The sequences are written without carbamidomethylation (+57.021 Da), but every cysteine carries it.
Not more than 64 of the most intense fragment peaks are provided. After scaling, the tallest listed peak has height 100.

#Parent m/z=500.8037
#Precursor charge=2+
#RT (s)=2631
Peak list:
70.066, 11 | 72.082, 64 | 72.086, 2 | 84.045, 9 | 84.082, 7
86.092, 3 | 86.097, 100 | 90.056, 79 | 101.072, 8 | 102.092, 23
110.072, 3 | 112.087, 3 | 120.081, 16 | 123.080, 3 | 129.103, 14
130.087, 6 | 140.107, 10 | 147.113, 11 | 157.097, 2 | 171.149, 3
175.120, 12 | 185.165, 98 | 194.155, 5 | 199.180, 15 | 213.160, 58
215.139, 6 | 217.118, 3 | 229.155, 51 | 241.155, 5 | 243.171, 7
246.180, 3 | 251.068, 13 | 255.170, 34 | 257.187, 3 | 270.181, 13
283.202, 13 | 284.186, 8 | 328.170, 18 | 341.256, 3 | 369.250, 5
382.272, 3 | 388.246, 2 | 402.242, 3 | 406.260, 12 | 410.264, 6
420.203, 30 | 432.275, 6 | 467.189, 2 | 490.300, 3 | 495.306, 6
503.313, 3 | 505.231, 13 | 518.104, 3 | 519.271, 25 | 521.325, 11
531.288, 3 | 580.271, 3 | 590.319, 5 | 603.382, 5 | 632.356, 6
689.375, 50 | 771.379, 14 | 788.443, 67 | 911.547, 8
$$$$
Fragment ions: {"y(1) +R": 175.120, "y(4) +GMG": 420.203, "y(5) +V": 519.271, "y(6) +L": 632.356, "y(7) +G": 689.375, "y(8) +V": 788.443, "b(2) +LV": 213.160, "b(4) +VG": 369.250, "a(2)": 185.165, "a(4)": 341.256, "int VG-CO": 129.103, "int VG": 157.097, "int VGL": 270.181, "Imm-V": 72.082, "Imm-L/I": 86.097, "Imm-R-NH3": 112.087}
Putative peptide: LVVGLVGMGR - 0.99
Explained intensity: 53% | Protein: Antifreeze protein (MXAN_5582, Q1D0V2) | Residues: 140-149 | Taxon: Myxococcus xanthus | Stretches of unproven order: L1-V2, G7-G9

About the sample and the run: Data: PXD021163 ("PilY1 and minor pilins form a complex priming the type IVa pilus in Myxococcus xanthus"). This sample is of Myxococcus xanthus DK 1622 origin. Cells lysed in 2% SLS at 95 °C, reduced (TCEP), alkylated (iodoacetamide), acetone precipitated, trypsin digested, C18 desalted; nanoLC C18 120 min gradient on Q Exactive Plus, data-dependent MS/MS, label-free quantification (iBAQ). Sample details: strain: DK1622 derivative. The digest was prepared with trypsin.